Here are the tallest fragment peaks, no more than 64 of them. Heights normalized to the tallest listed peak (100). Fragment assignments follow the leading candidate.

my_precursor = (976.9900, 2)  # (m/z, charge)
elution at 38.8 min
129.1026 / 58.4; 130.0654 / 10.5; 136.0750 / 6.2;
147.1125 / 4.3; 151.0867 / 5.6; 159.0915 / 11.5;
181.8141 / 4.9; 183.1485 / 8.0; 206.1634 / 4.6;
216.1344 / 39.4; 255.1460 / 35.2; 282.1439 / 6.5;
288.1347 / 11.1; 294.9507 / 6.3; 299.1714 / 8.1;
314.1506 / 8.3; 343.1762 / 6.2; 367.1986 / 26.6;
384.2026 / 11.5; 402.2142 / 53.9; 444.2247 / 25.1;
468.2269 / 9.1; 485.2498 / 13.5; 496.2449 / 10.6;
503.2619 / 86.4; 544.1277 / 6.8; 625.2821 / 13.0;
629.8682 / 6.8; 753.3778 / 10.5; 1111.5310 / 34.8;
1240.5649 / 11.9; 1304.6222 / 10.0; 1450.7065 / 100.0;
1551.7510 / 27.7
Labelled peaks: 129.1026: y1-18 | 136.0750: immonium Y | 147.1125: y1 | 159.0915: immonium W | 216.1344: b2 | 288.1347: internal WT | 367.1986: y3 | 384.2026: b3-18 | 402.2142: b3 | 485.2498: b4-18 | 496.2449: y4 | 503.2619: b4 | 625.2821: y5 | 753.3778: y6 | 1111.5310: y9 | 1240.5649: y10 | 1450.7065: y12 | 1551.7510: y13
Candidate: SKWTPLETQEKEEGYK (confidence 90%)
PTMs: none
Calculated mass: 1951.9527 Da
Matched intensity: 77%
Taxon: Homo sapiens
Observed mass: 1951.965 Da
Residues the ladder does not order: S1-K2, P5-L6, T8-E10, G14-Y15

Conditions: The sample was obtained from Homo sapiens. Protein digestion was performed with trypsin. Fragmentation used: HCD.